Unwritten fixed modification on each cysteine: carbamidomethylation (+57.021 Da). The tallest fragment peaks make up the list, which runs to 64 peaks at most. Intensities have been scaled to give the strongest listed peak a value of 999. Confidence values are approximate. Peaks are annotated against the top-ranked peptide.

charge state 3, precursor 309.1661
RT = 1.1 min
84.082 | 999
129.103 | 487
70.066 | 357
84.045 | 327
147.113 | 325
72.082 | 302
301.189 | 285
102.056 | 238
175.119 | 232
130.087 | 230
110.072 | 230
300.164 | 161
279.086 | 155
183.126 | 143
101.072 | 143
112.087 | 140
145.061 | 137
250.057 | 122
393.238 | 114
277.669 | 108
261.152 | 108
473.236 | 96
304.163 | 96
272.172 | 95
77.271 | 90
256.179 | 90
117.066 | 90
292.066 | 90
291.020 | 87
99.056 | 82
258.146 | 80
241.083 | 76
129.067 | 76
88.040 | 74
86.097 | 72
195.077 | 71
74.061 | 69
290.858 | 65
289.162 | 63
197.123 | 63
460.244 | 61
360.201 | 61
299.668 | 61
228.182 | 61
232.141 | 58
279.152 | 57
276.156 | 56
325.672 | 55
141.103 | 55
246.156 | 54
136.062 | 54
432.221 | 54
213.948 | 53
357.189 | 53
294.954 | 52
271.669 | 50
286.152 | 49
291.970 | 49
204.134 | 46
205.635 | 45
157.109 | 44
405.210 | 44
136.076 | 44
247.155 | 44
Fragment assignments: Imm-V at 72.082 | y1^2+ at 74.061 | Imm-E-H2O at 84.045 | Imm-K-NH3 at 84.082 | Imm-Q at 101.072 | Imm-E at 102.056 | Imm-H at 110.072 | Imm-R-NH3 at 112.087 | y1-H2O at 129.103 | y1-NH3 at 130.087 | y1 at 147.113 | b3^2+ at 197.123 | a2 at 228.182 | b2 at 256.179 | y2-H2O at 258.146 | b4^2+ at 261.152 | y2 at 276.156 | b5^2+ at 325.672 | b3 at 393.238
Peptide candidates: {"RVHQEEK": 0.99}
Molecular formula: C38H64N14O13
Monoisotopic mass: 924.4777 Da
Precursor error: -1.4 ppm
Intensity explained: 51%
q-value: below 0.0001
Source protein: Septin-8 (SEPTIN8, Q92599)
Location: 375-381

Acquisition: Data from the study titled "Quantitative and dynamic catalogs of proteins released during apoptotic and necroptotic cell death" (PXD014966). Sample species: Homo sapiens. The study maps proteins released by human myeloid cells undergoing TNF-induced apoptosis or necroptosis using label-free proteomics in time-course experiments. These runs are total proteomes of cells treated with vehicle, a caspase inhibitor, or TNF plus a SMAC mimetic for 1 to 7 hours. Sample conditions: time: 7 h; method: label-free. The proteins underwent trypsin digestion. The fragmentation method was HCD.